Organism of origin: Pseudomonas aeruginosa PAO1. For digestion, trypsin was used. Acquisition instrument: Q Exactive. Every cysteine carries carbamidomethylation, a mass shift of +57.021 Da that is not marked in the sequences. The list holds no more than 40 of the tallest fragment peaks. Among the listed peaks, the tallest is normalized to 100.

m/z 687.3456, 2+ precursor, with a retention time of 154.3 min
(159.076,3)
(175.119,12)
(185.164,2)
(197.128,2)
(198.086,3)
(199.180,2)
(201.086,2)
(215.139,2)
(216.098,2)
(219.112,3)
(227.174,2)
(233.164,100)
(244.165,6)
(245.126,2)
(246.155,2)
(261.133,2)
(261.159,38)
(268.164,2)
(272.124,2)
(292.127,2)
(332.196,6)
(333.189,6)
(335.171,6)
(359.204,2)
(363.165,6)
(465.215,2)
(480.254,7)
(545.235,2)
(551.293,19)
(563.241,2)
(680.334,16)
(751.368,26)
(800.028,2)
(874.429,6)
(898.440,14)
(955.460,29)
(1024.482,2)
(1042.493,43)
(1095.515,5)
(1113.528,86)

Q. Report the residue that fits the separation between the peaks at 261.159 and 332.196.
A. A residue mass of 71.037, that of alanine (A), matches the observed gap of 71.037.

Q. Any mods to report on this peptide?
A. Nope.

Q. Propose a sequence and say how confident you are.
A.
- FIASGFAEAFASR: secure, 99%

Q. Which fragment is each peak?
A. {"159.076": "internal AS", "175.119": "y1", "198.086": "internal ASG-H2O", "201.086": "internal AE", "216.098": "internal ASG", "219.112": "internal FA", "233.164": "a2", "245.126": "y2-NH3", "261.159": "b2", "272.124": "internal AEA", "292.127": "internal SGF", "332.196": "b3", "333.189": "y3", "363.165": "internal ASGF", "480.254": "y4", "551.293": "y5", "680.334": "y6", "751.368": "y7", "898.440": "y8", "955.460": "y9", "1024.482": "y10-H2O", "1042.493": "y10", "1095.515": "y11-H2O", "1113.528": "y11"}

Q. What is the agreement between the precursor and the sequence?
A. Expected m/z 687.3461; deviation -0.7 ppm.